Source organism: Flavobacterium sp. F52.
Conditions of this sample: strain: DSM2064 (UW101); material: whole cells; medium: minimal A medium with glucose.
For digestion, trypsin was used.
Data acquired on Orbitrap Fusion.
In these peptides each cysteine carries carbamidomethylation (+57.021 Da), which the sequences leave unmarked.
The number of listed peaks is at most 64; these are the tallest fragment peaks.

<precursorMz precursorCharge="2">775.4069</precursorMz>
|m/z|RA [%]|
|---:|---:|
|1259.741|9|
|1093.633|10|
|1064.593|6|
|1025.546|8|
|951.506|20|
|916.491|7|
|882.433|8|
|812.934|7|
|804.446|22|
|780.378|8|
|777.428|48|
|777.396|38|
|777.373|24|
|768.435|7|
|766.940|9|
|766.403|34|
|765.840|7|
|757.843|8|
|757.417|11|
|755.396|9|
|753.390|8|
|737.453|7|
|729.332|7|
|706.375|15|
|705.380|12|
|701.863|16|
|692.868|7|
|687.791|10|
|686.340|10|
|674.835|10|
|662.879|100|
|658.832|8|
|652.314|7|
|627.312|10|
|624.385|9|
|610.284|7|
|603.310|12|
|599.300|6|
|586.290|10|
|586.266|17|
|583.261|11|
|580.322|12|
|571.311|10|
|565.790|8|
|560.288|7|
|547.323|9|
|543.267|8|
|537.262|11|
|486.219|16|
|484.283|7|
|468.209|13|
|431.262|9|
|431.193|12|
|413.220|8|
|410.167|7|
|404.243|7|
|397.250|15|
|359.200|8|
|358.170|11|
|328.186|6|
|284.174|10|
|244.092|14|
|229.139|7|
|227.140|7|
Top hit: ENIELFVAETEKK
Assignment confidence: confident, 99%
Runners-up: n/a
Mods: none
Theoretical neutral mass: 1548.8035 Da
Share of listed intensity explained: 20%
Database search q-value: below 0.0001
Order not shown by the fragments: E1-N2, I3-E4, E9-T10, E11-K13
Explained peaks:
b2	244.092
y3	404.243
b4-H2O	468.209
b4	486.219
b5	599.300
y6	705.380
b6-NH3	729.332
precursor-H2O 2+	766.403
y7	804.446
b8	916.491
y8	951.506
y9	1064.593